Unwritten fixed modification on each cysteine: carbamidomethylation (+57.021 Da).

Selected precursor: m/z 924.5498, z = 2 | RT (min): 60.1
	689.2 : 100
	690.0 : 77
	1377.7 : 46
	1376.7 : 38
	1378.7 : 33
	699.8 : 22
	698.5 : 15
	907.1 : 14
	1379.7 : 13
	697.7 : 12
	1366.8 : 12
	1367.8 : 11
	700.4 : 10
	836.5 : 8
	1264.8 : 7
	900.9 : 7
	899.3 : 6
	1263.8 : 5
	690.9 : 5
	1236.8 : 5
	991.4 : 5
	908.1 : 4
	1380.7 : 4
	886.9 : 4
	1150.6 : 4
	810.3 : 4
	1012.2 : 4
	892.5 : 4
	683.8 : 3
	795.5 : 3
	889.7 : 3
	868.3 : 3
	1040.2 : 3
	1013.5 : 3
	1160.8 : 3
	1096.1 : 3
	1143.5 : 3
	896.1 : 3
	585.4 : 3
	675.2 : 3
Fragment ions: [(585.4, "y5"), (698.5, "y6"), (1366.8, "y12"), (683.8, "y12++"), (836.5, "b7"), (1150.6, "b10"), (1263.8, "b11"), (795.5, "y7-NH3"), (1367.8, "y12 isotope")]
Best candidate: LVLRPQEISNLPEIAR
Probability: 90%
PTMs: none | Calculated monoisotopic mass: 1847.0629 Da | Mass error: +12.0 ppm | Cleavages seen: 4 of 15 | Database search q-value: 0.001 | Observed mass: 1847.085 Da | Order not shown by the fragments: L1-R4, P5-E7, I8-N10, P12-R16

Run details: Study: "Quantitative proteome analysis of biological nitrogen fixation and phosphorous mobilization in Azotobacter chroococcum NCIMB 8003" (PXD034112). Recorded for this sample: organism: Azotobacter chroococcum; strain: NCIMB 8003; material: cells. Digestion of the proteins employed trypsin. The mass spectrometer used was Orbitrap Fusion, with CID as the fragmentation method. The fragment scans are low resolution (about ±0.5 m/z).